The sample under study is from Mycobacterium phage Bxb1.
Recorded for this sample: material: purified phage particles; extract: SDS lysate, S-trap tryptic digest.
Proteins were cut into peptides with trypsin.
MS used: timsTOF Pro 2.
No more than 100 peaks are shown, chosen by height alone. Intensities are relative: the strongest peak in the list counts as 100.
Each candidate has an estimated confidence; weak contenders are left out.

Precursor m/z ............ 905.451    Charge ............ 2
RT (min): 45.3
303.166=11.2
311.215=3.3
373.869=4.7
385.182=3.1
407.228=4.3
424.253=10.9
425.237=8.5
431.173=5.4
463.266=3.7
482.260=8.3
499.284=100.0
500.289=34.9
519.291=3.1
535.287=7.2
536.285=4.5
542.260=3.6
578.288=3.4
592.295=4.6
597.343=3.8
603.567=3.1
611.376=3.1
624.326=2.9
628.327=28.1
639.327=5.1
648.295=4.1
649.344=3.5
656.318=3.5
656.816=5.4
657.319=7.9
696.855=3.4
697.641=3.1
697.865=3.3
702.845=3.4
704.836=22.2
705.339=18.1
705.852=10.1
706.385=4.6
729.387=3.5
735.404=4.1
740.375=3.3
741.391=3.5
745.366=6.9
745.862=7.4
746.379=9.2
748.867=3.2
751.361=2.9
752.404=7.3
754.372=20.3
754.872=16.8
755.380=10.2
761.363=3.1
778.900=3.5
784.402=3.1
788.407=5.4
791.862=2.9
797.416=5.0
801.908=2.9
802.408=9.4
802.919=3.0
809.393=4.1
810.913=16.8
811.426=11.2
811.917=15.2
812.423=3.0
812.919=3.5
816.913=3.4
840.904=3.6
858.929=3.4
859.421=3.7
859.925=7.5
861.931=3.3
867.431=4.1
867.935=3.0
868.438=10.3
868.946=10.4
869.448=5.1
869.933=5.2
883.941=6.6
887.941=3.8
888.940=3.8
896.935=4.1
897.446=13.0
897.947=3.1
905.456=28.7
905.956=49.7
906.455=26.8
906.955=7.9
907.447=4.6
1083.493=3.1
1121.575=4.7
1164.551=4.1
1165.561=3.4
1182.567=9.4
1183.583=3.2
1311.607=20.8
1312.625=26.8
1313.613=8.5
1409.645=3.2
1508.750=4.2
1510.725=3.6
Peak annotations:
- 303.166: y3
- 424.253: PVLN internal
- 425.237: VEPV internal
- 431.173: DDTV internal
- 482.260: y5-NH3
- 499.284: y5
- 500.289: y5+i
- 542.260: b9^2
- 628.327: y6
- 639.327: b5
- 656.318: b11^2
- 656.816: b11^2+i
- 657.319: b11^2+2i
- 704.836: b12^2
- 705.339: b12^2+i
- 745.366: b13-H2O^2
- 745.862: b13-H2O^2+i
- 752.404: b6
- 754.372: b13^2
- 754.872: b13^2+i
- 755.380: b13^2+2i
- 801.908: b14-H2O^2
- 810.913: b14^2
- 811.426: y8-NH3
- 812.423: y8-NH3+i
- 858.929: b15-H2O^2
- 867.431: b7
- 896.935: parent-NH3^2
- 905.456: parent^2
- 905.956: parent^2+i
- 906.455: parent^2+2i
- 906.955: parent^2+3i
- 1083.493: b9
- 1164.551: b10-H2O
- 1165.561: b10-H2O+i
- 1182.567: b10
- 1311.607: b11
Hits: {"WTHTLLDDTVEPVLNG": "almost certain"}
Formula: C81H124N20O27
Calculated monoisotopic mass: 1808.8945 Da
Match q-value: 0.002
Source protein: Major capsid protein (14, Q9B0A7)
Species: Mycobacterium phage
Observed mass: 1808.887 Da
Peptide ends: one end was not made by the enzyme
Order not fixed by the main ion series: W1-L5, D8-T9, N15-G16